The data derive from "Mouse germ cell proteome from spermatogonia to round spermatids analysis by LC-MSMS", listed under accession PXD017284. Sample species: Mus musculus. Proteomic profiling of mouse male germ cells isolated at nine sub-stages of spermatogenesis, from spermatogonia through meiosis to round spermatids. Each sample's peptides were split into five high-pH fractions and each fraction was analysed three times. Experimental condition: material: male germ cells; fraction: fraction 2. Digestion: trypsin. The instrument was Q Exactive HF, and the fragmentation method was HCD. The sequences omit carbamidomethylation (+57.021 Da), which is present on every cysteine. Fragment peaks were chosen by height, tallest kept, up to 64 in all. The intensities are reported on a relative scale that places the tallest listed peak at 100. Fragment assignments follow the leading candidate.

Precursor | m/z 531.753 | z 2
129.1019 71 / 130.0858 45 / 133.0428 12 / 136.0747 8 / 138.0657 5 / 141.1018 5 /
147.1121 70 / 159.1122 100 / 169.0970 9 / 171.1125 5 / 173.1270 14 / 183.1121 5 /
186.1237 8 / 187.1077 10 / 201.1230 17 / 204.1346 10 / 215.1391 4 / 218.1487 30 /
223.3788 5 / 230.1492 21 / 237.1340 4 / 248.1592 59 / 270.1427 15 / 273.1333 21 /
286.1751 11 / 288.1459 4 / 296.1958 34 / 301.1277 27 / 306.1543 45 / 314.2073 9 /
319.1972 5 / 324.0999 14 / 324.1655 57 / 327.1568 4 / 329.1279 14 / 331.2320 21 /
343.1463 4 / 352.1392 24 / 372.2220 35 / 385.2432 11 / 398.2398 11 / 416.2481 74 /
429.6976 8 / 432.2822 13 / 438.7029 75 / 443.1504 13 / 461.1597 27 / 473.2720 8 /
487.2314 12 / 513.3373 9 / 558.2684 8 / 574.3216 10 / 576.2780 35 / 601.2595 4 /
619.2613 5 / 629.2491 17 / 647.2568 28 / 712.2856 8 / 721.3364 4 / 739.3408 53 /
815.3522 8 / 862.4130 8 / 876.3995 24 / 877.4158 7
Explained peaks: 129.1019 is y1-H2O, 130.0858 is y1-NH3, 133.0428 is immonium C(cam), 136.0747 is immonium Y, 147.1121 is y1, 159.1122 is a2, 169.0970 is b2-H2O, 187.1077 is b2, 230.1492 is y2-H2O, 237.1340 is int(VH), 248.1592 is y2, 270.1427 is int(PAT), 273.1333 is int(HY-CO), 301.1277 is int(HY), 306.1543 is b3-H2O, 319.1972 is y3, 324.0999 is int(YC), 324.1655 is b3, 329.1279 is int(CPA), 398.2398 is y4-H2O, 416.2481 is y4, 429.6976 is y7-H2O^2+, 438.7029 is y7^2+, 461.1597 is int(HYC), 487.2314 is b4, 558.2684 is y5-H2O, 576.2780 is y5, 619.2613 is a5, 629.2491 is b5-H2O, 647.2568 is b5, 721.3364 is y6-H2O, 739.3408 is y6, 815.3522 is b7, 876.3995 is y7
What it could be:
  SVHYCPATK | near certain
Modified residues: only the fixed ones | Share of listed intensity explained: 74% | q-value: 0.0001 | Residues the ladder does not order: S1-V2